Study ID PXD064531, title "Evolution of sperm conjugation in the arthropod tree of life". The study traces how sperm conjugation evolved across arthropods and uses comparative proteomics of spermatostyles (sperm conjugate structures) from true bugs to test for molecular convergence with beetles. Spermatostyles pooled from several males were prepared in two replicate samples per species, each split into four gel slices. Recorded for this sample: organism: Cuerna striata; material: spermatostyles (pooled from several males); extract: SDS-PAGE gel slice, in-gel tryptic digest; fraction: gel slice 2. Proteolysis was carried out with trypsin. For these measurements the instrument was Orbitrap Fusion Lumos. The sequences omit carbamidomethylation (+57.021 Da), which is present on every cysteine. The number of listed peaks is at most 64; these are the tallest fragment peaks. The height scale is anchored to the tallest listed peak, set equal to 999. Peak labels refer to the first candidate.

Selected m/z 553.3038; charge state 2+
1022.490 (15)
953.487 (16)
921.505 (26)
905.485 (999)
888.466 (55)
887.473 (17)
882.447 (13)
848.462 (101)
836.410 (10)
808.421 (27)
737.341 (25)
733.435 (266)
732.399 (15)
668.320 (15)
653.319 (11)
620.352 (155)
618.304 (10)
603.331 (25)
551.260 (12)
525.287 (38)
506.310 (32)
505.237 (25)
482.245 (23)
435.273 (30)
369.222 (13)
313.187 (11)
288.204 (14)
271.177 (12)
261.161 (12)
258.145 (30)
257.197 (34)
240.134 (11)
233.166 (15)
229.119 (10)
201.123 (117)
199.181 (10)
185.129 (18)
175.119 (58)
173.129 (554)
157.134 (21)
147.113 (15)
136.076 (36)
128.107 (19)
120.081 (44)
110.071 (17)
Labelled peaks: 120.08 F immonium | 173.13 a2 | 175.12 y1 | 201.12 b2 | 229.12 int(N[Deamidated]L) | 233.17 int(FL-CO) | 240.13 b3-H2O | 258.15 b3 | 261.16 int(FL) | 271.18 y2-NH3 | 288.20 y2 | 435.27 y3 | 506.31 y4 | 603.33 y5-NH3 | 620.35 y5 | 733.44 y6 | 848.46 y7 | 888.47 y8-NH3 | 905.49 y8
Peptide: TVGN[Deamidated]LNAFLR
Probability: 0.99
Modifications: deamidation on N4; Explained intensity: 84%; Backbone bonds with an ion: 8 of 9; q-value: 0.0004; Protein match: Uncharacterized protein (g.18179, A0A1B6FYU9); Stretches of unproven order: T1-V2